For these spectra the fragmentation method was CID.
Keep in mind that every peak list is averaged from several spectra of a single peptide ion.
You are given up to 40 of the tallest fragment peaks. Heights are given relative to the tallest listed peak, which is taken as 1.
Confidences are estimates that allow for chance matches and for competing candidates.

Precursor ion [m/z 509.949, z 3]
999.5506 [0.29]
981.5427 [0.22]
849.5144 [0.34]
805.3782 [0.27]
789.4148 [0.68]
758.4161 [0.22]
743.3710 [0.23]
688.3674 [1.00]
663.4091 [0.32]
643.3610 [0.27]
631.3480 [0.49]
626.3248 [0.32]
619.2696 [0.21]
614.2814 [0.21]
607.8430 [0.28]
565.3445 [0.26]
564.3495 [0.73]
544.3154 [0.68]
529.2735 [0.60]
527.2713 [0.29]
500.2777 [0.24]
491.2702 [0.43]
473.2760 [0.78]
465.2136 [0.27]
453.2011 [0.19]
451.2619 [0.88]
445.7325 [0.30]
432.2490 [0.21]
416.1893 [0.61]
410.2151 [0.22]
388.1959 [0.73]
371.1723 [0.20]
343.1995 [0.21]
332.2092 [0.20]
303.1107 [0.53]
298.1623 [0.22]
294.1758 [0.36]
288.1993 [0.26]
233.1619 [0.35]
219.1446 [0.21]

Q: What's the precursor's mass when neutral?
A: Neutral mass: 1526.825 Da; formula: (m/z − 1.00728) × 3.

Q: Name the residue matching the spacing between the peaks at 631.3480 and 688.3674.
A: The two peaks differ by 57.0194; this matches glycine (G), residue mass 57.0215.

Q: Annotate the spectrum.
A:
  288.20 y2
  473.28 y4
  544.32 y5
  631.35 y6
  688.37 y7
  789.41 y8
  999.55 y10
  500.28 y10++
  303.11 b3
  416.19 b4
  529.27 b5
  626.32 b6
  981.54 y10-H2O
  491.27 y10-H2O++
  388.20 a4
  527.27 int(PLTGSA)

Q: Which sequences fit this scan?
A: MGNILPLTGSAGQIR
Chance of being right: 0.99
Alternatives: none

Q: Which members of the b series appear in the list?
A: b3, b4, b5 and b6.

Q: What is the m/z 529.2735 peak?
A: m/z 529.2735 is assigned as b5, that is, the first 5 residues (MGNIL), charge 1+.